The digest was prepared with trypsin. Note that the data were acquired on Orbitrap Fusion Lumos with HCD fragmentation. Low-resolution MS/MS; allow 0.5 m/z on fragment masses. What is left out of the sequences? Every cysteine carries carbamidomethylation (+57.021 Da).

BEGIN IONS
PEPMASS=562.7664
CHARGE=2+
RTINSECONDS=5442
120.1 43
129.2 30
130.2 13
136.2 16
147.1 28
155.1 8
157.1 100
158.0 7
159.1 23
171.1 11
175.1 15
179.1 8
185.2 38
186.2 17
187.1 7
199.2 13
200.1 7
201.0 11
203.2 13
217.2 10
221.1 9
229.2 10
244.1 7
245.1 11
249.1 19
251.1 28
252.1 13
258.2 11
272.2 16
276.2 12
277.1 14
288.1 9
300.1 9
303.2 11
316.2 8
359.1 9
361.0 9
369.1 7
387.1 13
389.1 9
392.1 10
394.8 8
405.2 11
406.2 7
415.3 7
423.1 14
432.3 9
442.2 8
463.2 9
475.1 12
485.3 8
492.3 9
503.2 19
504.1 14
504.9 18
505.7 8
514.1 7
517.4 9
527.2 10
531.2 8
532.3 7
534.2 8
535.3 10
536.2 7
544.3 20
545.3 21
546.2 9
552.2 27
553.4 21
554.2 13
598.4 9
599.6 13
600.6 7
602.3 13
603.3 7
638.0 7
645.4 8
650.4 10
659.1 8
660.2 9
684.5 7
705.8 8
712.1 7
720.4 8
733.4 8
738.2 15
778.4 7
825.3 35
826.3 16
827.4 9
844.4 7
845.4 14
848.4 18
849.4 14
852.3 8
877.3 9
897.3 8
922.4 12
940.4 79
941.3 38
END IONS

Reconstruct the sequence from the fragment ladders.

Precursor (2+) at m/z 562.7664: neutral mass 1123.518 Da.

y ions in order from the C-terminus, measured from water plus a proton (19.018):
y1 147.1: +128.1 = K/Q
y2 276.2: +129.1 = E
y3 405.2: +129.0 = E
y4 552.2: +147.0 = F
y5 738.2: +186.0 = W
y6 825.3: +87.1 = S
y7 940.4: +115.1 = D
Intact peptide (MH+) less the final y ion: 184.1 = possibly A + L/I, or P + S

b series, read from the N-terminus, beginning at a proton (1.007):
b2 185.2: +184.2 = possibly A + L/I, or P + S
b3 300.1: +114.9 = D
b4 387.1: +87.0 = S

Combined: {184.2}DSWFEE(K/Q). These steps give only the mass of each gap.

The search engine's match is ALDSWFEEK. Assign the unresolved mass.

The gap of 184.2 is AL, calculated 184.121.
Total: 1123.519 Da calculated, 1123.518 Da from the precursor.

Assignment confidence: 0.98
Assigned peaks: {"147.1": "y1", "276.2": "y2", "405.2": "y3", "552.2": "y4", "738.2": "y5", "825.3": "y6", "940.4": "y7", "527.2": "y8++", "185.2": "b2", "300.1": "b3", "387.1": "b4", "534.2": "y4-H2O", "922.4": "y7-H2O", "369.1": "b4-H2O", "157.1": "a2", "272.2": "a3", "120.1": "immonium F", "159.1": "immonium W", "826.3": "y6 M+1", "941.3": "y7 M+1"}